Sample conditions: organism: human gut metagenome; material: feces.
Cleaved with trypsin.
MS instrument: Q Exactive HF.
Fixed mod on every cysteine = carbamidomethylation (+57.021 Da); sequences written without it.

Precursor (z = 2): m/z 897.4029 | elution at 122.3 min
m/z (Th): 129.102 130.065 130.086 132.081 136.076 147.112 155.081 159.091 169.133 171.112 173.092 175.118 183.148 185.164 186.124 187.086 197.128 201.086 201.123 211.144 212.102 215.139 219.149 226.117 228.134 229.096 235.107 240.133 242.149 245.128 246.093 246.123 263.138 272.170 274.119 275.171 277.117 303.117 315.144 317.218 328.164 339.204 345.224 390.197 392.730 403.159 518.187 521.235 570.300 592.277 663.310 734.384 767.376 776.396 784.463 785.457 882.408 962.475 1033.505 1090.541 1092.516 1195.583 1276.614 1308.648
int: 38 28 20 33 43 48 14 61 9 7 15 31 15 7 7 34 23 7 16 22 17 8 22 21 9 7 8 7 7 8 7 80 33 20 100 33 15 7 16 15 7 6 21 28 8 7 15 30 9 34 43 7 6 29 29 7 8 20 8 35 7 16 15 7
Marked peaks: 147.112: y1+ +K, 275.171: y3+ +GA, 390.197: y4+ +D, 521.235: y5+ +M, 592.277: y6+ +A, 663.310: y7+ +A, 776.396: y8+ +L, 962.475: y9+ +W, 1033.505: y10+ +A, 1090.541: y11+ +G, 1276.614: y12+ +W, 274.119: b2+ +SW, 403.159: b3+ +E, 518.187: b4+ +D, 129.102: y1-H2O+, 130.086: y1-NH3+, 201.123: y2-NH3+, 246.123: a2+, 315.144: int(WGA), 159.091: imm W
Shortlist:
#1 SWEDWGAWLAAMDGAK	almost certain, 99%
Mods: none; Molecular formula: C82H112N20O24S; Share of listed intensity explained: 51%; Bond coverage: 13 of 15; Order not fixed by the main ion series: S1-W2, G14-A15